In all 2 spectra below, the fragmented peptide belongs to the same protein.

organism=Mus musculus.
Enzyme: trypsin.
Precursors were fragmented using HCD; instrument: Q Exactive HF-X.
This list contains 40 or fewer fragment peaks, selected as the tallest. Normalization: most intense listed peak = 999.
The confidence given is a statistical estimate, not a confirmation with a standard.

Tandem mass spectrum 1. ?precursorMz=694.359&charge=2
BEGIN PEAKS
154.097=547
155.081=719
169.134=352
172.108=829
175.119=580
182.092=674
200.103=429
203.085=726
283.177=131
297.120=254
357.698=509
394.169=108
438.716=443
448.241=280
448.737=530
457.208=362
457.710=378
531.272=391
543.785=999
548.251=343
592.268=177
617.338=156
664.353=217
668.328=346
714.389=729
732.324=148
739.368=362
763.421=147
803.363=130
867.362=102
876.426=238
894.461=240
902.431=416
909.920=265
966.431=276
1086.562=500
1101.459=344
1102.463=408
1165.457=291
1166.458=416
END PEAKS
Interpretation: AMVPLHAHPAGMR
Probability: 0.99
Fragment matches:
BEGIN PEAKS
154.097=547 ?
155.081=719 ?
169.134=352 ?
172.108=829 ?
175.119=580 y1
182.092=674 ?
200.103=429 ?
203.085=726 b2
283.177=131 ?
297.120=254 ?
357.698=509 ?
394.169=108 ?
438.716=443 y8²⁺
448.241=280 ?
448.737=530 ?
457.208=362 ?
457.710=378 ?
531.272=391 y5
543.785=999 y10²⁺
548.251=343 ?
592.268=177 ?
617.338=156 ?
664.353=217 ?
668.328=346 y6
714.389=729 ?
732.324=148 ?
739.368=362 y7
763.421=147 ?
803.363=130 ?
867.362=102 ?
876.426=238 y8
894.461=240 ?
902.431=416 ?
909.920=265 ?
966.431=276 ?
1086.562=500 y10
1101.459=344 ?
1102.463=408 ?
1165.457=291 ?
1166.458=416 ?
END PEAKS

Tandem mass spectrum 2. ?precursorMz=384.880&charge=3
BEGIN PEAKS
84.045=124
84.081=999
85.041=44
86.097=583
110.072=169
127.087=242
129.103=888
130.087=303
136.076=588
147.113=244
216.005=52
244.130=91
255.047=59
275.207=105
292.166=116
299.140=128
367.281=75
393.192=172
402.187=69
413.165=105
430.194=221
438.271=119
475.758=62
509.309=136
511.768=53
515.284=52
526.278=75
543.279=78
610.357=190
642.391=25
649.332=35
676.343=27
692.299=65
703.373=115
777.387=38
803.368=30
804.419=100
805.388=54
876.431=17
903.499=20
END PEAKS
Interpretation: KDDAITAYKK
Probability: 0.99
Fragment matches:
BEGIN PEAKS
84.045=124 ?
84.081=999 imm(K-NH3)
85.041=44 ?
86.097=583 imm(L/I)
110.072=169 ?
127.087=242 ?
129.103=888 y1-H2O
130.087=303 y1-NH3
136.076=588 imm(Y)
147.113=244 y1
216.005=52 ?
244.130=91 b2
255.047=59 ?
275.207=105 y2
292.166=116 int YK
299.140=128 ?
367.281=75 ?
393.192=172 ?
402.187=69 ?
413.165=105 b4-NH3
430.194=221 b4
438.271=119 y3
475.758=62 ?
509.309=136 y4
511.768=53 ?
515.284=52 a5
526.278=75 ?
543.279=78 b5
610.357=190 y5
642.391=25 ?
649.332=35 ?
676.343=27 ?
692.299=65 ?
703.373=115 ?
777.387=38 ?
803.368=30 ?
804.419=100 ?
805.388=54 ?
876.431=17 ?
903.499=20 ?
END PEAKS

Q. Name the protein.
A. Polymerase delta-interacting protein 3 (Poldip3, Q8BG81).

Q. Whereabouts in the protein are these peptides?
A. AMVPLHAHPAGMR (156-168), KDDAITAYKK (324-333).

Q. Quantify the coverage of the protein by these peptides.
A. 23 of the 420 residues, or 5%.